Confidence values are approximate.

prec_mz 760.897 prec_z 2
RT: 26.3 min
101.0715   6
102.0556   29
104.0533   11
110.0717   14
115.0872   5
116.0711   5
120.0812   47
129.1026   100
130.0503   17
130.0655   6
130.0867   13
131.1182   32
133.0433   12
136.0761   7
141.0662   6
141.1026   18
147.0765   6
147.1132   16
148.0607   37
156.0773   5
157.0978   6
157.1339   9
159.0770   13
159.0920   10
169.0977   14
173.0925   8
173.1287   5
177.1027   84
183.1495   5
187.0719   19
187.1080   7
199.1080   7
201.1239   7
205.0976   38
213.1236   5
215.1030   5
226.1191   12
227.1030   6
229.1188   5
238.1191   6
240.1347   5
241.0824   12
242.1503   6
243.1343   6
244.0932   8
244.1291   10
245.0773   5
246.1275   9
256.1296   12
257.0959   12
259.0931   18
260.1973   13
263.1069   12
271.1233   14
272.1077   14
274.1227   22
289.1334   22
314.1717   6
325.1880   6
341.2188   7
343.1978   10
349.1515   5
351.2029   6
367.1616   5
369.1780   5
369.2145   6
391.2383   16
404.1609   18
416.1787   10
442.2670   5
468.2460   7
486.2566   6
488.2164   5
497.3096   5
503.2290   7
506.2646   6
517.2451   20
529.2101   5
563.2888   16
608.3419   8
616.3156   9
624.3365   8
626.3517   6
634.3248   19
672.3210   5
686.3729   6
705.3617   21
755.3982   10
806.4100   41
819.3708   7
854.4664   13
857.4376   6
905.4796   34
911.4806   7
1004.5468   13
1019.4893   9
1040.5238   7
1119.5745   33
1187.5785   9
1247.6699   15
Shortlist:
1. IC[Carbamidomethyl]KDVVTAAGDMLK | confident, 99%
PTMs: carbamidomethylation on C2
Molecular formula: C64H113N17O21S2
Species: Homo sapiens
Assignments: 129.10 (y1-H2O); 806.41 (y8); 905.48 (y9); 1119.57 (y11); 274.12 (b2); 705.36 (y7); 517.25 (b4); 634.32 (y6); 404.16 (internal-C[Carbamidomethyl]KD); 147.11 (y1); 391.24 (y3); 563.29 (y5); 1247.67 (y12); 130.09 (y1-NH3); 1004.55 (y10); 260.20 (y2); 226.12 (internal-TAA-H2O); 133.04 (imm. C(cam)); 104.05 (imm. M); 343.20 (internal-KDV); 244.13 (internal-TAA); 616.32 (b5); 246.13 (a2); 244.09 (internal-AGD); 624.34 (y12++); 503.23 (internal-C[Carbamidomethyl]KDV); 314.17 (internal-DVV); 506.26 (y4); 442.27 (internal-KDVV)

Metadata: Origin (species): Homo sapiens. The sample: strain: EBV-transformed B-lymphoblastoid cell line; material: cells; medium: RPMI with 10% fetal calf serum; extract: HLA-DQ bound peptides, anti-DQ affinity purification and acid elution; method: nano-LC C18, Q Exactive data-dependent acquisition, positive mode. Fragmentation was done with HCD.